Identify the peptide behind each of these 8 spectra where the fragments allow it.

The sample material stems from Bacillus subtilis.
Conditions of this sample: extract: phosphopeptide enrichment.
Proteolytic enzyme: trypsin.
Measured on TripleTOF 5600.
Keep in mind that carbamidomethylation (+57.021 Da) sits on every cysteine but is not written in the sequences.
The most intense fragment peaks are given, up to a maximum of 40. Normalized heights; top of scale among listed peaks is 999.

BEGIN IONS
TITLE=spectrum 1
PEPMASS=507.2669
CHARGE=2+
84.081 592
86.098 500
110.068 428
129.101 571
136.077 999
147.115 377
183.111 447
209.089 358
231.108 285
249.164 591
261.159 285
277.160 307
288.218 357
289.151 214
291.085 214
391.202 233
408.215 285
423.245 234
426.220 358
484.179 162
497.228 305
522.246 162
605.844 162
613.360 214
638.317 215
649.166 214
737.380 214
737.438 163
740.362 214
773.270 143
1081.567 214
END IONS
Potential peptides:
- YIVTEFNK - medium
Precursor neutral mass: 1012.519 Da
Fragment matches: y1 +K (147.115) | y2 +N (261.159) | y5 +TEF (638.317) | y6 +V (737.380) | b2 +YI (277.160) | y3-NH3 (391.202) | a2 (249.164) | imm(K-NH3) (84.081) | imm(L/I) (86.098) | imm(Y) (136.077)

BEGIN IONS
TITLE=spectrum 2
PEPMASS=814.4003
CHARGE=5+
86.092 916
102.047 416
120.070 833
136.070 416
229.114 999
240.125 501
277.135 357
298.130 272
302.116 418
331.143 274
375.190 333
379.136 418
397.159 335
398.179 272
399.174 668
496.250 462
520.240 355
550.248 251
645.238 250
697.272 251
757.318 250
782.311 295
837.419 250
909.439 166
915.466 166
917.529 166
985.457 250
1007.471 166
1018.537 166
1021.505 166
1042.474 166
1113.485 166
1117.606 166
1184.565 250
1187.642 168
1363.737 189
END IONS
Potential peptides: unassigned
Precursor neutral mass: 4066.965 Da

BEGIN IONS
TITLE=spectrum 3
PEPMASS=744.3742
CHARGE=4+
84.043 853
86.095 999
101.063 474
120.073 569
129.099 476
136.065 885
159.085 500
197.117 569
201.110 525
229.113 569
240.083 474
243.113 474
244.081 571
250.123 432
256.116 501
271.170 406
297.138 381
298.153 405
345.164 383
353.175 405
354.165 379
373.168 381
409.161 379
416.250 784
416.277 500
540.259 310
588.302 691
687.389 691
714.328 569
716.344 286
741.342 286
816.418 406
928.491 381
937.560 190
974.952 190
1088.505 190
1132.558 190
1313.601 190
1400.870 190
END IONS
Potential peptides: unassigned
Precursor neutral mass: 2973.468 Da

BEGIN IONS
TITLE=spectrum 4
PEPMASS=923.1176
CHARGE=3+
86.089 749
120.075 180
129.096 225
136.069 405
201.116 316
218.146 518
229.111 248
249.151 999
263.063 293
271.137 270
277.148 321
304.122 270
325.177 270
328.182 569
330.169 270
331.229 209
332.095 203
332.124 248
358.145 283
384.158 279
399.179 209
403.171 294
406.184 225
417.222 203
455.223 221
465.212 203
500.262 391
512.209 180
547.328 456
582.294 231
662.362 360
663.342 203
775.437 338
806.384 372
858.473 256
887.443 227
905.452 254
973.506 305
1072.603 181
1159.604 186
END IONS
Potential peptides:
- IYETGANGVVIDLTSVDM[+15.9949]IDS[+79.9663]FIAK - medium
Precursor neutral mass: 2766.331 Da
Fragment matches: y2 +AK (218.146) | y3 +I (331.229) | b8 (806.384) | b9 +V (905.452) | y5-H3PO4 (547.328) | y6-H3PO4 (662.362) | y7-H3PO4 (775.437) | b9-H2O (887.443) | DLT internal (330.169)

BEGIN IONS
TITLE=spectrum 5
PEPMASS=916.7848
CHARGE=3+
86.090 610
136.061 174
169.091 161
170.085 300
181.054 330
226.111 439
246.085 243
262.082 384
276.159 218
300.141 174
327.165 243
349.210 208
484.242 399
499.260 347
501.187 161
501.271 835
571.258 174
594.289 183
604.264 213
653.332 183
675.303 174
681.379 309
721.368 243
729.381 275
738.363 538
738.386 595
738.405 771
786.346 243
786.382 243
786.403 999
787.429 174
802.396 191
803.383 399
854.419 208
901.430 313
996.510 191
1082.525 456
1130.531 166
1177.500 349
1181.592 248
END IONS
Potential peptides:
- MSTTIDPTDKSPLFATQKGAAYNYK - low
Precursor neutral mass: 2747.333 Da
Fragment matches: y7 (786.382) | y14 2+ (786.403) | b15 2+ (803.383) | y13-NH3 2+ (729.381)

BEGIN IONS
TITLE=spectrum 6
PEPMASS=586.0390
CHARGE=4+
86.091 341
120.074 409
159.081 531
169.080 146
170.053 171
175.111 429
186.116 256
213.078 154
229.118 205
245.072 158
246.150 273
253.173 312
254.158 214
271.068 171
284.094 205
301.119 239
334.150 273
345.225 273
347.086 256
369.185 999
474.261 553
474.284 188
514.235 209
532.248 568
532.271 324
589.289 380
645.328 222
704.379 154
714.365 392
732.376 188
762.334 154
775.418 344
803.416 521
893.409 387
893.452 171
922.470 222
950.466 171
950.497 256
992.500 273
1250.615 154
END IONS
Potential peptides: unknown
Precursor neutral mass: 2340.127 Da

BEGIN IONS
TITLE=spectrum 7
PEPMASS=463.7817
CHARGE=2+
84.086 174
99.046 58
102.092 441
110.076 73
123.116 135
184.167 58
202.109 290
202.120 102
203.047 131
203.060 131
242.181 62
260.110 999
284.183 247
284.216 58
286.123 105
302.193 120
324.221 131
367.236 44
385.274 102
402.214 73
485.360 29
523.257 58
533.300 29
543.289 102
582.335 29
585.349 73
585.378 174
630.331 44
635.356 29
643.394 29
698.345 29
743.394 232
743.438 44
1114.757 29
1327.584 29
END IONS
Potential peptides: unassigned
Precursor neutral mass: 925.549 Da

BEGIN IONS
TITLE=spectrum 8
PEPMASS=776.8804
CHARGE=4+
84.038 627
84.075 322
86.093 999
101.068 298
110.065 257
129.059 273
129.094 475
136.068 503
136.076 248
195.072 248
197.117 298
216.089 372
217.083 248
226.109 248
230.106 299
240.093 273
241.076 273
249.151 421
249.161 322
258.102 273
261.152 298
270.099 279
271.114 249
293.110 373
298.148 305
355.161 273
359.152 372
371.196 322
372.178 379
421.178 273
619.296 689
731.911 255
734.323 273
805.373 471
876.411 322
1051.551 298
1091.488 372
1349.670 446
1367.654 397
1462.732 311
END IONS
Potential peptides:
- KWTQELQHTQSIYEQISQAADTEQNK - fairly high
Mods: none; Precursor neutral mass: 3103.492 Da
Fragment matches: y2 +NK (261.152) | y5 +TEQ (619.296) | y6 +D (734.323) | y7 +A (805.373) | y8 +A (876.411) | y10 +SQ (1091.488) | b11 (1367.654) | y3-NH3 (372.178) | y6-NH3 2+ (359.152) | b2-NH3 (298.148) | b11-H2O (1349.670) | b12-H2O (1462.732) | imm(L/I) (86.093) | imm(Y) (136.076)